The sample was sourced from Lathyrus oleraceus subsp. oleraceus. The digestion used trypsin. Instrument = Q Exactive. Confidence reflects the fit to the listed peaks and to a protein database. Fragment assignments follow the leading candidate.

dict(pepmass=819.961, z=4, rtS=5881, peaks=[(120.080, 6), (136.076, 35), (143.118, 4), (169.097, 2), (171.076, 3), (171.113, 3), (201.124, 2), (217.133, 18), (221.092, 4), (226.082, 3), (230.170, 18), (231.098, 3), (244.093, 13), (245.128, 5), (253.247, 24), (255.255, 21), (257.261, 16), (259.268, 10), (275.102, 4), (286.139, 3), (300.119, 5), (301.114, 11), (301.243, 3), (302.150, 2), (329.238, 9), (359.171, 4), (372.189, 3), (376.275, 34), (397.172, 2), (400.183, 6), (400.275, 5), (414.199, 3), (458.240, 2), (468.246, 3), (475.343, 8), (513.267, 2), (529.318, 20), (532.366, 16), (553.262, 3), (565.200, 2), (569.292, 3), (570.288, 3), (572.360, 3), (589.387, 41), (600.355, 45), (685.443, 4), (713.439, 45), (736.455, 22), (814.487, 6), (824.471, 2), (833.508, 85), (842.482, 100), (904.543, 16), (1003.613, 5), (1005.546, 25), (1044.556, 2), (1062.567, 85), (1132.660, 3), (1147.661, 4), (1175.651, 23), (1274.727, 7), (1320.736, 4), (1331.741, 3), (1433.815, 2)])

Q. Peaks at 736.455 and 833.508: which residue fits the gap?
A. The step is 97.053; proline (P) has residue mass 97.053 and matches it.

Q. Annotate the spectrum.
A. b6 842.482 | y6 833.508 | b8 1062.567 | b4 600.355 | b5 713.439 | y4 589.387 | Imm-Y 136.076 | y1 376.275 | b7 1005.546 | b9 1175.651 | y5 736.455 | b3 529.318 | int(PF-CO) 217.133 | cleaved tag 230.170 | y7 904.543 | y3 532.366 | int(NE) 244.093 | int(NEG) 301.114 | b1 329.238 | y2 475.343 | b10 1274.727 | a6 814.487 | int(NEGV) 400.183 | Imm-F 120.080 | b2 400.275 | y8 1003.613 | int(PF) 245.128 | a5 685.443 | a9 1147.661 | int(GL-CO) 143.118 | y11 1320.736 | int(YG) 221.092 | int(PFGG) 359.171 | b11 1331.741 | a1 301.243 | y4-NH3 572.360 | int(TE) 231.098 | y9 1132.660 | int(GL) 171.113 | int(GINE) 414.199 | int(EGV) 286.139 | int(NE-H2O) 226.082 | int(PFG) 302.150 | y12 1433.815 | int(IS) 201.124 | int(PFGGV) 458.240 | int(AP) 169.097 | b6-H2O 824.471 | b8-H2O 1044.556

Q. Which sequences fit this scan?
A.
1. [TMT6plex]-VAEALEYGLVGINEGVISTEVAPFGGVK[TMT6plex] (confidence 99%)

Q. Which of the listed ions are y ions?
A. y1, y2, y3, y4, y5, y6, y7, y8, y9, y11 and y12.

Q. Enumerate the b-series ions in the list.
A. b1, b2, b3, b4, b5, b6, b7, b8, b9, b10 and b11.

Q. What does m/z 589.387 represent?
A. Identity of m/z 589.387: y4 - the last 4 residues (GGVK), charge 1+.

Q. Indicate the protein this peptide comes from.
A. Succinate-semialdehyde dehydrogenase (KIW84_010327, A0A9D4YJN2, Pisum sativum), residues 518 to 545.